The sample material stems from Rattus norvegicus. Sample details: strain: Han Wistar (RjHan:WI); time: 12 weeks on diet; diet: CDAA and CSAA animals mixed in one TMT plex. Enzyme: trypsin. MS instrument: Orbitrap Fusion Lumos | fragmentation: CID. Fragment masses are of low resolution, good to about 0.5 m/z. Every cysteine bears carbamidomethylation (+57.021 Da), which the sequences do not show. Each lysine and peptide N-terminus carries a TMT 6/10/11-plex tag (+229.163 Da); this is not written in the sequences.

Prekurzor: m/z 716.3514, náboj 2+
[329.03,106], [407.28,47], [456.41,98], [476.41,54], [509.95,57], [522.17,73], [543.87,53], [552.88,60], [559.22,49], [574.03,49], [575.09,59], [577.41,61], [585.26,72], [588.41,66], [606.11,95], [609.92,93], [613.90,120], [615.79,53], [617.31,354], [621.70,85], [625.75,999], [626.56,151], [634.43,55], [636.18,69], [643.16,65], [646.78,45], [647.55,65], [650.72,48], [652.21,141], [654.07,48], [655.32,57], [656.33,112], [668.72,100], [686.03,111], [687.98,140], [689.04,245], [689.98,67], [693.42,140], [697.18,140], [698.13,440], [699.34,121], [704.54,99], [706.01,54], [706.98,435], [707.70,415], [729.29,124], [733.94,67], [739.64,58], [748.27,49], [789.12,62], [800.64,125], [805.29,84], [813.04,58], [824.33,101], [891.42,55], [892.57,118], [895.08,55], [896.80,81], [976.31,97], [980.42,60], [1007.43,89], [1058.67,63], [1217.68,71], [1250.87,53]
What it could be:
1. LISWYDNEY | 0.75
2. none of these | 0.25
Observed mass: 1430.688 Da
What each peak is: y3-H2O 407.28; b2 456.41; y4-H2O 522.17; p-H2O++ 706.98; b4 729.29; b5 892.57; y7 976.31; b6 1007.43